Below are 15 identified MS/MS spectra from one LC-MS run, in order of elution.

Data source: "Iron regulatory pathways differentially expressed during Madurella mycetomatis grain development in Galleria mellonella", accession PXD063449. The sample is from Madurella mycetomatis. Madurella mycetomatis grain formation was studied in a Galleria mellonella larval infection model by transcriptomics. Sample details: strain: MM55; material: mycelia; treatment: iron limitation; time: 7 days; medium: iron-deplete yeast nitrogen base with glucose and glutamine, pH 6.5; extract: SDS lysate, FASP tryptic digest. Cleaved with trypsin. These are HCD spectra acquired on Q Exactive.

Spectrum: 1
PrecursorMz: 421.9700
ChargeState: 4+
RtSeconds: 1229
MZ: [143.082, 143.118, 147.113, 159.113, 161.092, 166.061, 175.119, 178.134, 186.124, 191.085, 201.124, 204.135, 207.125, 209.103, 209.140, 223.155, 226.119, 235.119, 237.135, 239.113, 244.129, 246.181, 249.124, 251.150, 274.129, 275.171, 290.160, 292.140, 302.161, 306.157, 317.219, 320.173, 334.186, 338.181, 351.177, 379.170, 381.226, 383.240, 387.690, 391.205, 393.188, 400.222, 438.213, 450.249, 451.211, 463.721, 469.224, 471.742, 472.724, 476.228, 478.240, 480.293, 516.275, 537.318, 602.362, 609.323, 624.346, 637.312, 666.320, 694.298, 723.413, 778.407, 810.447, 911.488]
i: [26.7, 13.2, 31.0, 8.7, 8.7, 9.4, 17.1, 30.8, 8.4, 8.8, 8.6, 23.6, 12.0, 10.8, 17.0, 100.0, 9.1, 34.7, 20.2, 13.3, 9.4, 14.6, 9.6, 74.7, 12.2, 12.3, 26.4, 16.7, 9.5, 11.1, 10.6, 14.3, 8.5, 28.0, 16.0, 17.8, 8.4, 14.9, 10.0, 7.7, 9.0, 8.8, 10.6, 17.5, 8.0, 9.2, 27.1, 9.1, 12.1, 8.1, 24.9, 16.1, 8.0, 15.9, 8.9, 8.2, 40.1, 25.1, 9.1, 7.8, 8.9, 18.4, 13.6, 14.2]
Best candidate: HISMPAHTSVSGPHVK (99%)
Peak assignments: 223.155: a2+, 251.150: b2+, 624.346: y6+, 235.119: internal PH, 147.113: y1+, 338.181: b3+, 469.224: b4+, 637.312: b6+, 237.135: internal HV, 379.170: internal SGPH, 209.140: internal HV-CO, 292.140: internal GPH, 480.293: y4+, 537.318: y5+, 383.240: y3+, 246.181: y2+, 320.173: b3-H2O+, 911.488: y9+, 810.447: y8+, 239.113: internal HT, 472.724: b9-H2O++, 207.125: internal PH-CO, 306.157: internal PAH, 209.103: internal AH, 438.213: b8++, 387.690: b7++, 244.129: internal VSG, 226.119: internal VSG-H2O, 723.413: y7+, 201.124: internal IS, 334.186: internal PHV, 451.211: b4-H2O+

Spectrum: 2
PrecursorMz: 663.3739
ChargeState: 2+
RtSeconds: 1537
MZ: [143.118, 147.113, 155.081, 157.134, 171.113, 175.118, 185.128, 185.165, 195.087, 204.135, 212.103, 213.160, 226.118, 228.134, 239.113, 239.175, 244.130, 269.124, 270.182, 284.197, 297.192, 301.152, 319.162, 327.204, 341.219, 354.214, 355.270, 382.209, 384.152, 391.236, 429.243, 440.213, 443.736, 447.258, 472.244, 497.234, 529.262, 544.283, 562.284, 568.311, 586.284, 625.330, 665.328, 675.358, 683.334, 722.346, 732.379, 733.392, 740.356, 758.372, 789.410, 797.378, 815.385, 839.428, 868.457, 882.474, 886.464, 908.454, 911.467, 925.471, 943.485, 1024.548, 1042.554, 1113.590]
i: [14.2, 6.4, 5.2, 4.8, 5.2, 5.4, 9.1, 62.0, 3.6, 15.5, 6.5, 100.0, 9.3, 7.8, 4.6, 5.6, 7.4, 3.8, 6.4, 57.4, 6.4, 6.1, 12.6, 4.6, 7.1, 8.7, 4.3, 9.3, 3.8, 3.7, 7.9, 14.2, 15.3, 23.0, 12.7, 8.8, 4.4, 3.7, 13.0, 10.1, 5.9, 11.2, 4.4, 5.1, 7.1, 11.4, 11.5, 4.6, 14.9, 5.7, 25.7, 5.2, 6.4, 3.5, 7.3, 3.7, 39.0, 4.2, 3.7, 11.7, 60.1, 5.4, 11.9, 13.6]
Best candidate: VLAVGPGGLDKDGK (99%)
Peak assignments: 213.160: b2+, 185.165: a2+, 943.485: y10+, 284.197: b3+, 886.464: y9+, 789.410: y8+, 447.258: y4+, 204.135: y2+, 443.736: y9++, 440.213: internal PGGLD, 143.118: internal AV-CO, 1113.590: y12+, 562.284: y5+, 472.244: y10++, 319.162: y3+, 1042.554: y11+, 925.471: y10-H2O+, 568.311: internal PGGLDK, 185.128: internal LA, 429.243: y4-H2O+, 228.134: internal AVG, 244.130: internal DK, 868.457: y9-H2O+, 341.219: internal LAVG, 212.103: internal GPG, 147.113: y1+, 301.152: y3-H2O+, 1024.548: y11-H2O+, 155.081: internal GP, 171.113: internal AV, 157.134: internal LA-CO, 269.124: internal GPGG

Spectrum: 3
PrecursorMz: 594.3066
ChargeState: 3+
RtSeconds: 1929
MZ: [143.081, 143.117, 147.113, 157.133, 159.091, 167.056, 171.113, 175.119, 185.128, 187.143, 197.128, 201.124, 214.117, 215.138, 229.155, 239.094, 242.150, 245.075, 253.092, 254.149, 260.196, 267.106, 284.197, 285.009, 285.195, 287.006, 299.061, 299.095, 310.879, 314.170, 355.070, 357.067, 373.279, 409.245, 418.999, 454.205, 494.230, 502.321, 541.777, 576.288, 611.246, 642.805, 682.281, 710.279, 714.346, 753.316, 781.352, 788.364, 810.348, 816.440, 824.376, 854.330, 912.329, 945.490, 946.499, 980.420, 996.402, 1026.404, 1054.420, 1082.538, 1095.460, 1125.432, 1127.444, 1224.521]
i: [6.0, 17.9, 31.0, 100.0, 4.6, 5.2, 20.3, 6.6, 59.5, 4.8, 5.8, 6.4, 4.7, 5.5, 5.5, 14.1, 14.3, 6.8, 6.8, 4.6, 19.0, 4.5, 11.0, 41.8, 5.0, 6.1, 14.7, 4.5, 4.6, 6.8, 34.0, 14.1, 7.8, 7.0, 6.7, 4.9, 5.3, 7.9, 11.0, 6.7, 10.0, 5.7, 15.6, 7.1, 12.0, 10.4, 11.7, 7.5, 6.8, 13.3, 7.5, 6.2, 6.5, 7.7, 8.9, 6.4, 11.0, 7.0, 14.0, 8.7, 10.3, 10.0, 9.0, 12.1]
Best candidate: AIVAAASDHEAQDELLK (99%)
Peak assignments: 157.133: a2+, 185.128: b2+, 147.113: y1+, 260.196: y2+, 242.150: internal VAA, 816.440: y7+, 541.777: y9++, 284.197: b3+, 946.499: y8+ M+1, 1082.538: y9+, 502.321: y4+, 373.279: y3+, 945.490: y8+, 642.805: y11++, 187.143: y3++, 214.117: internal AAA

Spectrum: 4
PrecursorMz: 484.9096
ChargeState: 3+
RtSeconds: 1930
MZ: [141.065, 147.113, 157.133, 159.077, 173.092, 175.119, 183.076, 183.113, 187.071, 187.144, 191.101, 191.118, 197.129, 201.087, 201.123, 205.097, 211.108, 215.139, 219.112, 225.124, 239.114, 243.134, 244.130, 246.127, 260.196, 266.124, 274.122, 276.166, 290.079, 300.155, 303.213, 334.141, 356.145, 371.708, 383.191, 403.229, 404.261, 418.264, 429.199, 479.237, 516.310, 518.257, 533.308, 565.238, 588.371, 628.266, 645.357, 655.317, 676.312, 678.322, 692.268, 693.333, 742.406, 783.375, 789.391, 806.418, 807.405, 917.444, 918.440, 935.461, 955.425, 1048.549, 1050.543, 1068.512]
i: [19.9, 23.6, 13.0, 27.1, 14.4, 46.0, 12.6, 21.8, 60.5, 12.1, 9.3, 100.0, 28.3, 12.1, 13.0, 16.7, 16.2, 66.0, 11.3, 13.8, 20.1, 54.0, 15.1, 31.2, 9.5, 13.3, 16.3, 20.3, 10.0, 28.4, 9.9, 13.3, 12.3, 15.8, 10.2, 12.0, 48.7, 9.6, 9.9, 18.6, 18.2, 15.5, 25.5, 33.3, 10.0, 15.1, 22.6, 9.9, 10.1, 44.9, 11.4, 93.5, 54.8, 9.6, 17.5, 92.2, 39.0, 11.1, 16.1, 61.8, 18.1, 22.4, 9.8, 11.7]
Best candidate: AFGELELC[+57.0215]ETRK (99%)
Peak assignments: 191.118: a2+, 693.333: y5+, 806.418: y6+, 935.461: y7+, 404.261: y3+, 300.155: internal GEL, 533.308: y4+, 147.113: y1+, 1048.549: y8+, 479.237: p-NH3+++, 789.391: y6-NH3+, 918.440: y7-NH3+, 518.257: b5+, 334.141: internal FGE, 219.112: b2+, 917.444: y7-H2O+, 676.312: y5-NH3+, 303.213: y2+, 429.199: internal GELE

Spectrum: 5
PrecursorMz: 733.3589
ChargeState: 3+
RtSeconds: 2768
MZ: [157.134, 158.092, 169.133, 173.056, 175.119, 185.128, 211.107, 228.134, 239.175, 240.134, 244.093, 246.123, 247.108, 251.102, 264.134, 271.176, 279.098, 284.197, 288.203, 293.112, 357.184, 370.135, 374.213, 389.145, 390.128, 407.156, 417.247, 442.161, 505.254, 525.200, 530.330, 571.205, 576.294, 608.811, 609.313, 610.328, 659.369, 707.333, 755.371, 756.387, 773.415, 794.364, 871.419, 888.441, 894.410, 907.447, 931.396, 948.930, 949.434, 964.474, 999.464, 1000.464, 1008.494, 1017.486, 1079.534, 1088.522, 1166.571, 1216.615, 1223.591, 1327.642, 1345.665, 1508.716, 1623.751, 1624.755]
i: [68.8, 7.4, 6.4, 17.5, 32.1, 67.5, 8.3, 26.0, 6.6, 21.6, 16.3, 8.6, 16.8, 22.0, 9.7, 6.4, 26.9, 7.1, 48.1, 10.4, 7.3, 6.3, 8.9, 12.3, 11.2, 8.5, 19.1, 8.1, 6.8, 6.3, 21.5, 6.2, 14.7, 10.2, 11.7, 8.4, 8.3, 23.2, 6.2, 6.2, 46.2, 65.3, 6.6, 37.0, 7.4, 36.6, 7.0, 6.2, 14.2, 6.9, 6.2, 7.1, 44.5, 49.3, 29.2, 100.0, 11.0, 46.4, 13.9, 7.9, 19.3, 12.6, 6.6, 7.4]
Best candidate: ALVQYDYEKAEDNEIELR (99%)
Peak assignments: 1088.522: y9+, 157.134: a2+, 185.128: b2+, 1017.486: y8+, 288.203: y2+, 1216.615: y10+, 773.415: y6+, 888.441: y7+, 175.119: y1+, 279.098: internal YD, 228.134: internal VQ, 251.102: internal YD-CO, 530.330: y4+, 1345.665: y11+, 417.247: y3+, 244.093: internal NE, 949.434: y15-NH3++, 1508.716: y12+, 609.313: y10++ M+1, 293.112: internal YE, 608.811: y10++, 407.156: internal QYD, 659.369: y5+, 442.161: internal YDY, 1327.642: y11-H2O+, 158.092: y1-NH3+, 1624.755: y13+ M+1, 284.197: b3+, 1000.464: y8-NH3+, 871.419: y7-NH3+, 1623.751: y13+, 271.176: y2-NH3+, 756.387: y6-NH3+, 948.930: y15-H2O++, 571.205: internal YDYE

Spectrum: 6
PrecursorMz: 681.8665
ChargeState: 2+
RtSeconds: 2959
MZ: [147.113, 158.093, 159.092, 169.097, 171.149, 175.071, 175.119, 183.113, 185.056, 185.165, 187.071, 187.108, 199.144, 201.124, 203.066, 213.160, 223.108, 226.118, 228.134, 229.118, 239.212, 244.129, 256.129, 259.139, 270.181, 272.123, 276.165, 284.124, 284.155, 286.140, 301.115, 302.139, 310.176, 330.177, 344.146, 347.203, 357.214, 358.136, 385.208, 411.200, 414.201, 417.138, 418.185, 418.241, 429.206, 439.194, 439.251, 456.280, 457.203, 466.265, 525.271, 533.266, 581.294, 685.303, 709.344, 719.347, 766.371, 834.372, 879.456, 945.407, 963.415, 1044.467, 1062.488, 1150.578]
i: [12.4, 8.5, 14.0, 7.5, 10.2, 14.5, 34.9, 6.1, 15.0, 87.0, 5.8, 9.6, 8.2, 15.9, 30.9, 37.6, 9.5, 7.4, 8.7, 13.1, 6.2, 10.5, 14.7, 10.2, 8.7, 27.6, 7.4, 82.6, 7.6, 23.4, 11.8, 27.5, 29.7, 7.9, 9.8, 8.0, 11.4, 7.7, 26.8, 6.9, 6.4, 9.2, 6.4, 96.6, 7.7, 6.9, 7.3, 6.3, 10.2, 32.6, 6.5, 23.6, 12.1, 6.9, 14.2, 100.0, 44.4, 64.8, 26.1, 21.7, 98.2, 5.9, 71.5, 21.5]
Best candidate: VIGDVLGGADGVYK (99%)
Peak assignments: 185.165: a2+, 766.371: y8+, 213.160: b2+, 466.265: y4+, 310.176: y2+, 272.123: internal GDV, 385.208: b4+, 879.456: y9+, 286.140: internal IGD, 1150.578: y12+, 709.344: y7+, 147.113: y1+, 581.294: y5+, 301.115: internal GGAD, 357.214: a4+, 228.134: internal LGG, 270.181: b3+
Probably co-isolated: DSVVEDWDAATR/2 at m/z 682.31, with 175.119: y1+, 203.066: b2+, 276.165: y2+, 347.203: y3+, 418.241: y4+, 533.266: y5+, 719.347: y6+, 834.372: y7+, 963.415: y8+, 1062.488: y9+

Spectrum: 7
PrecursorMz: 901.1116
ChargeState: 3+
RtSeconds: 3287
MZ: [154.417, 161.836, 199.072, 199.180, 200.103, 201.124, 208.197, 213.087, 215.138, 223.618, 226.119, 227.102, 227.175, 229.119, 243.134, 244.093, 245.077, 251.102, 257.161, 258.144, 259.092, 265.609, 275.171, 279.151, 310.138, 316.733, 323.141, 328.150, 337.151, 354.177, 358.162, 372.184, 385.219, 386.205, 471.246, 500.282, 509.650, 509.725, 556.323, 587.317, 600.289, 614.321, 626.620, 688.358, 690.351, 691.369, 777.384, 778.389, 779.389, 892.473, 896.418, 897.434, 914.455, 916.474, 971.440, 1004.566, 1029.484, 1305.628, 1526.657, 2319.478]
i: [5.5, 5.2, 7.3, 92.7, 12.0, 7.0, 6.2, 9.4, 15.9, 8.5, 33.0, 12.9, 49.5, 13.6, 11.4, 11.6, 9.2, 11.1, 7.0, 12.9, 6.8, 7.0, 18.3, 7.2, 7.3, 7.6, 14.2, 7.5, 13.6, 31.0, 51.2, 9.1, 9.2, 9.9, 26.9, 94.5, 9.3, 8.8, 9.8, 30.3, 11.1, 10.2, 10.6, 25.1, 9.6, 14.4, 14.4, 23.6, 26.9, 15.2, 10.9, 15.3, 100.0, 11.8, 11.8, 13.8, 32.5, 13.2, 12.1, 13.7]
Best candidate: LLEDLEEENKLAFQDPETSPQQK (90%)
Peak assignments: 914.455: y8+, 500.282: y4+, 199.180: a2+, 358.162: internal LED, 227.175: b2+, 226.119: internal PQ, 1029.484: y9+, 354.177: internal PQQ, 587.317: y5+, 471.246: b4+, 688.358: y6+, 275.171: y2+, 215.138: internal LE-CO, 897.434: y8-NH3+, 229.119: internal DL, 258.144: y2-NH3+, 227.102: internal PE, 971.440: b8+, 244.093: internal EN, 243.134: internal LE, 386.205: y3-NH3+, 690.351: b12-H2O++, 213.087: internal DP, 245.077: internal ED, 385.219: y3-H2O+, 328.150: internal PET, 310.138: internal PET-H2O, 201.124: internal DL-CO, 257.161: y2-H2O+, 259.092: internal EE

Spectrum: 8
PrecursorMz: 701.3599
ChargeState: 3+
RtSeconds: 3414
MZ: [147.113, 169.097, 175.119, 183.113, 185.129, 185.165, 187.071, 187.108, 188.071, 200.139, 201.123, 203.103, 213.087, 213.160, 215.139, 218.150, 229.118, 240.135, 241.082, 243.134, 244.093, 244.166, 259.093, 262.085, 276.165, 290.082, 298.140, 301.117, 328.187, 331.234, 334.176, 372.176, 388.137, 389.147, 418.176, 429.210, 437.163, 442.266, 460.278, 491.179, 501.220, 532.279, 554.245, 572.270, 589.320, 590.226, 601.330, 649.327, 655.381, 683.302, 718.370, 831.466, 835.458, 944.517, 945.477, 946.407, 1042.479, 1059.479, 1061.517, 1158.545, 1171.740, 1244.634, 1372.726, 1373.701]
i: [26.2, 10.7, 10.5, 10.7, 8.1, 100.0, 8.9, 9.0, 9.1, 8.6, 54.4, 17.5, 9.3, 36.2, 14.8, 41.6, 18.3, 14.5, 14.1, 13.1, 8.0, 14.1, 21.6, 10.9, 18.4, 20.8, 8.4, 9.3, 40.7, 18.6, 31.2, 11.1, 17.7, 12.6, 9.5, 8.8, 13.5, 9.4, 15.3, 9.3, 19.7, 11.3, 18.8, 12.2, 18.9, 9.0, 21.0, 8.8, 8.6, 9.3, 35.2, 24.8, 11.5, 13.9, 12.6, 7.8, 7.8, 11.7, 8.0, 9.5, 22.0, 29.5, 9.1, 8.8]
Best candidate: IVDIC[+57.0215]EKGDQLIEEEIAK (99%)
Peak assignments: 185.165: a2+, 201.123: y2-NH3+, 218.150: y2+, 328.187: b3+, 213.160: b2+, 1244.634: y11+, 147.113: y1+, 259.093: internal EE, 290.082: internal C[+57.0215]E, 501.220: internal IEEE, 589.320: y5+, 331.234: y3+, 229.118: internal DI, 388.137: internal EEE, 460.278: y4+, 215.139: internal IE-CO, 241.082: internal EE-H2O, 243.134: internal IE, 389.147: internal DIC[+57.0215], 372.176: internal IEE, 262.085: internal C[+57.0215]E-CO, 1158.545: b10+, 418.176: internal C[+57.0215]EK, 442.266: y4-H2O+, 301.117: internal GDQ, 1372.726: y12+, 429.210: internal KGDQ, 200.139: y2-H2O+, 185.129: internal IA, 244.093: internal DQ

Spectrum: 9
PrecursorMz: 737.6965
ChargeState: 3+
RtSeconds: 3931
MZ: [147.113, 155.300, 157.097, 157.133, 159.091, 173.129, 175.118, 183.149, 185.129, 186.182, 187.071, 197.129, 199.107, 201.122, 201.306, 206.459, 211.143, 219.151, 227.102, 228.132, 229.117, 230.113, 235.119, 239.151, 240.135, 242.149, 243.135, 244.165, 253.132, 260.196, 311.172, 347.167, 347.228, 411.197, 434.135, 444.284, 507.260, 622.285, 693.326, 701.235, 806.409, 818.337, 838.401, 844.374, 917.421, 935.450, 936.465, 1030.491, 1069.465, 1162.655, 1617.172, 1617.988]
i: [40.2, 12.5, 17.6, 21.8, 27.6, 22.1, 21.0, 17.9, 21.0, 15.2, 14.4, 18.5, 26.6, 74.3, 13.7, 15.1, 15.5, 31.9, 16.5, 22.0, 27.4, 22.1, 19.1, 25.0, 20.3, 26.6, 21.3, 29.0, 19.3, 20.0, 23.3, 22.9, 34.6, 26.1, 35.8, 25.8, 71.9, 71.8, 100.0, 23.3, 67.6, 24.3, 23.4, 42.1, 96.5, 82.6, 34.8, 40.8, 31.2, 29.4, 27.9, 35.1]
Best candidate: VTQKTEDDIFVELADC[+57.0215]SLK (99%)
Peak assignments: 693.326: y6+, 917.421: b8+, 935.450: y8+, 201.122: b2+, 507.260: y4+, 622.285: y5+, 806.409: y7+, 1030.491: b9+, 147.113: y1+, 434.135: internal ADC[+57.0215]S, 347.228: y3+, 229.117: internal DI, 311.172: b3-H2O+, 347.167: y6++, 173.129: a2+, 230.113: internal TQ, 157.133: internal LA-CO, 243.135: internal EL, 185.129: internal LA, 260.196: y2+, 187.071: internal AD

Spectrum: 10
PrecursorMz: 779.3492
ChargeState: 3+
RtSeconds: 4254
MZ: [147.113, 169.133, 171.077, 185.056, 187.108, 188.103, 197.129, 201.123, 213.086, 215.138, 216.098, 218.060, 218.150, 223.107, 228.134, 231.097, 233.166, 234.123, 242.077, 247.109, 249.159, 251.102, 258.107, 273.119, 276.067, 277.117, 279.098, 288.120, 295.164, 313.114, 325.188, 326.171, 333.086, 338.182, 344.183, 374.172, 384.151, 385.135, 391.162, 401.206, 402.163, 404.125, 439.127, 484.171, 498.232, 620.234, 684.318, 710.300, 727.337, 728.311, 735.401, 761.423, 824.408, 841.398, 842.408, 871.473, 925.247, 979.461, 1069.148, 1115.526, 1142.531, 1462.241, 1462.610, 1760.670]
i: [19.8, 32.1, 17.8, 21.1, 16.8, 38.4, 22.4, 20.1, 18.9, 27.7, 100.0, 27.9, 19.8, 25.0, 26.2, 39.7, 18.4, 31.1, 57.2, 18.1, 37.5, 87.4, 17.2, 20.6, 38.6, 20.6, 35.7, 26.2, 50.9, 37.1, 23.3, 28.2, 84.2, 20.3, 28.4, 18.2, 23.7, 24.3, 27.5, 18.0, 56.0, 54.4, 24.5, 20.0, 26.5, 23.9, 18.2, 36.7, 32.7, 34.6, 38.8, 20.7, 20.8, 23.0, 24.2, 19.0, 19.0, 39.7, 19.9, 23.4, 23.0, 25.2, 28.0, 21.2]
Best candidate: NFENDPVQYSYDEGAEFLAK (90%)
Peak assignments: 979.461: y9+, 735.401: y7+, 234.123: a2+, 391.162: b3+, 620.234: b5+, 1142.531: y10+, 201.123: y2-NH3+, 218.150: y2+, 147.113: y1+

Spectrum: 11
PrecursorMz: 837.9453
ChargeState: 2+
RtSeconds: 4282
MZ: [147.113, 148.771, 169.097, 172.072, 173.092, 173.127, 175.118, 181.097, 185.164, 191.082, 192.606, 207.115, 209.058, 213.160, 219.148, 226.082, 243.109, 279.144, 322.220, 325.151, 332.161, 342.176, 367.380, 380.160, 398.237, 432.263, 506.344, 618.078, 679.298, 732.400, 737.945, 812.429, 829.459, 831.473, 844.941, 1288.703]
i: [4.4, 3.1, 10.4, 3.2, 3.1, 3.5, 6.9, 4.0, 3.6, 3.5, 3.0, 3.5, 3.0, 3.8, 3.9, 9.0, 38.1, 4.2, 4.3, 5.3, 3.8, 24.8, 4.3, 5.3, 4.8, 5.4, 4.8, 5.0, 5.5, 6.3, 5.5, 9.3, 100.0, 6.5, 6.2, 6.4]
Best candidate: NQVIYLDPPLEFAR (90%)
Peak assignments: 829.459: y7+, 243.109: b2+, 342.176: b3+, 812.429: y7-NH3+, 226.082: b2-NH3+, 175.118: y1+, 732.400: y6+, 325.151: b3-NH3+, 213.160: internal VI, 185.164: internal VI-CO

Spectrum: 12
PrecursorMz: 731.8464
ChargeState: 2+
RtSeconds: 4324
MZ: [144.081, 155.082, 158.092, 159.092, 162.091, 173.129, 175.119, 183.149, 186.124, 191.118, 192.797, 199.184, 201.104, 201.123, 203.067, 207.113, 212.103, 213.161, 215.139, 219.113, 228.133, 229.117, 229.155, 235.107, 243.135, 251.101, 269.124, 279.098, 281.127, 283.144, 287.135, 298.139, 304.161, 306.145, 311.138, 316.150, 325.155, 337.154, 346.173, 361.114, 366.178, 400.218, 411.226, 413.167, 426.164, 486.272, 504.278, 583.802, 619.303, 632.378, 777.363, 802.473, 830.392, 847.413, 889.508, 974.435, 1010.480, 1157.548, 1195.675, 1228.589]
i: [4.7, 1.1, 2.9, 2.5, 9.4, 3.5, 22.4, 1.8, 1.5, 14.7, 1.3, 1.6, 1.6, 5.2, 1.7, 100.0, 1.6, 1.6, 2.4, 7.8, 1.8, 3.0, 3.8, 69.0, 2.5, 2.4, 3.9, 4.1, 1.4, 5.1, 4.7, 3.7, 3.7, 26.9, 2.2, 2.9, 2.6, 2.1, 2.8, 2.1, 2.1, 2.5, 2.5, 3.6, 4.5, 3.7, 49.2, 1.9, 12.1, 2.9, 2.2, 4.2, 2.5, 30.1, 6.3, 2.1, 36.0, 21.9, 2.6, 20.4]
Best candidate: SFAFYDLDSLER (99%)
Peak assignments: 207.113: a2+, 235.107: b2+, 504.278: y4+, 1010.480: y8+, 847.413: y7+, 306.145: b3+, 175.119: y1+, 1157.548: y9+, 1228.589: y10+, 191.118: internal FA-CO, 619.303: y5+, 219.113: internal FA, 201.123: internal SL, 283.144: internal FY-CO, 287.135: y2-NH3+, 426.164: internal FYD, 279.098: internal YD, 304.161: y2+, 298.139: internal LDS-H2O, 486.272: y4-H2O+, 173.129: internal SL-CO, 229.117: internal DL, 316.150: internal LDS, 158.092: y1-NH3+, 830.392: y7-NH3+, 400.218: y3-NH3+, 243.135: internal LE, 215.139: internal LE-CO, 251.101: internal YD-CO, 311.138: internal FY, 366.178: internal FAF, 203.067: internal DS

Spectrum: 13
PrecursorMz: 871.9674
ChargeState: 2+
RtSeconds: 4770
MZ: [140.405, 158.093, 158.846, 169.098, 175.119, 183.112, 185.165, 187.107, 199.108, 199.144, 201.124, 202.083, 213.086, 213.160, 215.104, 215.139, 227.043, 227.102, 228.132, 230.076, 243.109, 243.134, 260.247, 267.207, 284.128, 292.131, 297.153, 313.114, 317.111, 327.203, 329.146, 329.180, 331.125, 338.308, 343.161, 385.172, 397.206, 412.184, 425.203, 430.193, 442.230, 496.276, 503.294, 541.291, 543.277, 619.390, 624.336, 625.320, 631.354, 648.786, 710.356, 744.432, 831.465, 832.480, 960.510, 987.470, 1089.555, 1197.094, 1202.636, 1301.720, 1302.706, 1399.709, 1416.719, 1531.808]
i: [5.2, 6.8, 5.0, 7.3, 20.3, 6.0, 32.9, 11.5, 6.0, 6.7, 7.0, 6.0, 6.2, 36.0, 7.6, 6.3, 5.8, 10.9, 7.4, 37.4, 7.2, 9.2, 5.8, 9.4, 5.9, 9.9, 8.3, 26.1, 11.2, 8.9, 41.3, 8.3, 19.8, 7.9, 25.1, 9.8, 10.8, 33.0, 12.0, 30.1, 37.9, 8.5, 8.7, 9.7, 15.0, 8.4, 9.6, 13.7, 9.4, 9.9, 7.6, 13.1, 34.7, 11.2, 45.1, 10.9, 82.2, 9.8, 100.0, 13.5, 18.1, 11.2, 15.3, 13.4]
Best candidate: VLNDVIEESIQNLTR (99%)
Peak assignments: 1202.636: y10+, 1089.555: y9+, 960.510: y8+, 329.146: internal NDV, 442.230: b4+, 230.076: internal ND, 213.160: b2+, 831.465: y7+, 185.165: a2+, 343.161: internal LND, 175.119: y1+, 744.432: y6+, 425.203: b4-NH3+, 187.107: internal DV-CO, 1399.709: y12-NH3+, 631.354: y5+, 243.134: internal IE, 327.203: b3+, 503.294: y4+, 329.180: internal SIQ, 215.104: internal DV, 228.132: internal LN, 243.109: internal QN, 201.124: internal SI, 158.093: y1-NH3+, 215.139: internal LT, 202.083: internal ND-CO, 183.112: internal SI-H2O

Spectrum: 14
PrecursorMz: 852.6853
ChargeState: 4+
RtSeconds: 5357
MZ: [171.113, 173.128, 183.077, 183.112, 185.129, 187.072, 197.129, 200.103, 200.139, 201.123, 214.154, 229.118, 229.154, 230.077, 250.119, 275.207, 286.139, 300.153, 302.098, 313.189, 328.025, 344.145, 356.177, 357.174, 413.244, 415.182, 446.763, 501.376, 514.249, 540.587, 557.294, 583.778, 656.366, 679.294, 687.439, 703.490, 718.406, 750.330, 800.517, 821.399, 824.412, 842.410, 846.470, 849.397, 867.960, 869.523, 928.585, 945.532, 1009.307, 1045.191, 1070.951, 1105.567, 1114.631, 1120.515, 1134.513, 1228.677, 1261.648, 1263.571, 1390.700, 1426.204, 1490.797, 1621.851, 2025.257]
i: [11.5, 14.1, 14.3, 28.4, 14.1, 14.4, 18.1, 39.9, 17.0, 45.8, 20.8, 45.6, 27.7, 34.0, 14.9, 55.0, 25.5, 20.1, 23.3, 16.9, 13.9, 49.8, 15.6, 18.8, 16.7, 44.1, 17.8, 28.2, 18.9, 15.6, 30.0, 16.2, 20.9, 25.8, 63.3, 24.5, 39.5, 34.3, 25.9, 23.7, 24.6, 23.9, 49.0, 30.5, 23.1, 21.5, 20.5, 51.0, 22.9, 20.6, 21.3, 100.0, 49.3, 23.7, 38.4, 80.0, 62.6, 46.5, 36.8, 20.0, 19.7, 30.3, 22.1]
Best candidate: LDDAVAKEYEEVLAQIDNYNGEQLGELIKK (90%)
Peak assignments: 1228.677: y11+, 687.439: y6+, 275.207: y2+, 344.145: b3+, 1114.631: y10+, 1263.571: b11+, 201.123: a2+, 229.118: b2+, 415.182: b4+, 1134.513: b10+, 501.376: y4+, 800.517: y7+, 286.139: internal DAV, 824.412: b8-H2O+, 842.410: b8+, 302.098: internal DDA, 928.585: y8+, 300.153: internal LGE, 514.249: b5+, 357.174: internal QID, 313.189: internal LAQ

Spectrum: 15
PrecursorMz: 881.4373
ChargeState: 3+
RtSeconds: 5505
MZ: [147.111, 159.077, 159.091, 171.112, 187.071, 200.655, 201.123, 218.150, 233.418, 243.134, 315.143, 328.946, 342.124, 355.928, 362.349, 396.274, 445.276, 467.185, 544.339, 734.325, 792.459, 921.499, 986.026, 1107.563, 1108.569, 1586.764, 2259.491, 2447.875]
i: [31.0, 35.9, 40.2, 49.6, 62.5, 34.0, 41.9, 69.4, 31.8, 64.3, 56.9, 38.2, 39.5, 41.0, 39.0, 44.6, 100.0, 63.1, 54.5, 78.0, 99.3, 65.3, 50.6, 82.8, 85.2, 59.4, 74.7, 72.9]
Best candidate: GELESLGWAVATGTYGEETFVGAVAK (90%)
Peak assignments: 445.276: y5+, 792.459: y8+, 1108.569: y11+ M+1, 1107.563: y11+, 218.150: y2+, 921.499: y9+, 243.134: internal EL, 187.071: b2+, 315.143: internal GWA, 544.339: y6+, 171.112: internal LG, 201.123: y2-NH3+, 159.091: immonium W, 159.077: a2+, 147.111: y1+